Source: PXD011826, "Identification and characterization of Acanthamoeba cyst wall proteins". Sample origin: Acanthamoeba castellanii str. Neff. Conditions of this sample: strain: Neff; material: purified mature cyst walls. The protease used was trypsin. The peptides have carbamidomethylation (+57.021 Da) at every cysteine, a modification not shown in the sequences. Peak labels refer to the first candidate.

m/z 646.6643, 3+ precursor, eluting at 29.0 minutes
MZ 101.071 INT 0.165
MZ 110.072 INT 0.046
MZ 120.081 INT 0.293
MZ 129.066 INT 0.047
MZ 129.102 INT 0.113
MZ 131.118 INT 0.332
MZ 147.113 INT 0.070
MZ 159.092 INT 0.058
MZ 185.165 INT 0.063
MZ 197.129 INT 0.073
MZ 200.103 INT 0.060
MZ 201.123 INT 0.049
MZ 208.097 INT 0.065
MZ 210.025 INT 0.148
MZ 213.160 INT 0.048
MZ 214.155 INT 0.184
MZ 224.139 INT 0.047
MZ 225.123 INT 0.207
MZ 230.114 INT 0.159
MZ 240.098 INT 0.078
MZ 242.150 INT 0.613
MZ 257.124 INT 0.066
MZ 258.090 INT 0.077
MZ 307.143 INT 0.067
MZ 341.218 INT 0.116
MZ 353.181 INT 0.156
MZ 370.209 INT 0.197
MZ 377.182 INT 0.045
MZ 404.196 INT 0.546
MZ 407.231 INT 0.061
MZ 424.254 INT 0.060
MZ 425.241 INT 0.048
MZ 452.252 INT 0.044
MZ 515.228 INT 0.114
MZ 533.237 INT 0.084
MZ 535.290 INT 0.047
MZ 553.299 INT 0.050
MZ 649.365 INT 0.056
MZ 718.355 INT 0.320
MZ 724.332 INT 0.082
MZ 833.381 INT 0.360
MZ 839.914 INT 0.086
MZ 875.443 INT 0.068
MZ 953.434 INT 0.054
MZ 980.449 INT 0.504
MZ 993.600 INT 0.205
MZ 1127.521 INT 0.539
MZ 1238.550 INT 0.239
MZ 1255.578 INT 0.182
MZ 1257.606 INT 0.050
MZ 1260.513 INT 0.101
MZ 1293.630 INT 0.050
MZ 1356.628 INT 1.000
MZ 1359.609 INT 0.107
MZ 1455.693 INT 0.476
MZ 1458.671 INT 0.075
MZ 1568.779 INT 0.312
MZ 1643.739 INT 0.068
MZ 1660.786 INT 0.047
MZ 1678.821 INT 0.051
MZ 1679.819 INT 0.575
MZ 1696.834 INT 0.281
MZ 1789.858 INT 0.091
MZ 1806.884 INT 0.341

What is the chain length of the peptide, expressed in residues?
Its length is 16 residues.

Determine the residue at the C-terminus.
K (lysine).

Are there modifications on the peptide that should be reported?
Yes. On the peptide: deamidation on N10.

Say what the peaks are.
147.113 -> y1 +K; 307.143 -> y2 +C; 404.196 -> y3 +P; 533.237 -> y4 +E; 718.355 -> y6 +GK; 833.381 -> y7 +N(deam); 980.449 -> y8 +F; 1127.521 -> y9 +F; 1255.578 -> y10 +Q; 1356.628 -> y11 +T; 1455.693 -> y12 +V; 1568.779 -> y13 +L; 1696.834 -> y14 +Q; 242.150 -> b2 +IQ; 370.209 -> b3 +Q; 129.102 -> y1-H2O; 515.228 -> y4-H2O; 1238.550 -> y10-NH3; 1678.821 -> y14-H2O; 1679.819 -> y14-NH3; 839.914 -> y14-H2O 2+; 1806.884 -> y15-H2O; 224.139 -> b2-H2O; 225.123 -> b2-NH3; 353.181 -> b3-NH3; 214.155 -> a2; 185.165 -> int. LV-CO; 201.123 -> int. VT; 213.160 -> int. LV; 230.114 -> int. TQ; 257.124 -> int. QQ; 258.090 -> int. PC; 341.218 -> int. QLV; 377.182 -> int. TQF; 101.071 -> imm(Q); 120.081 -> imm(F)

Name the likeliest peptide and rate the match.
* IQQLVTQFFN(deam)GKEPCK | 99%

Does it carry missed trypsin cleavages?
1, after K12.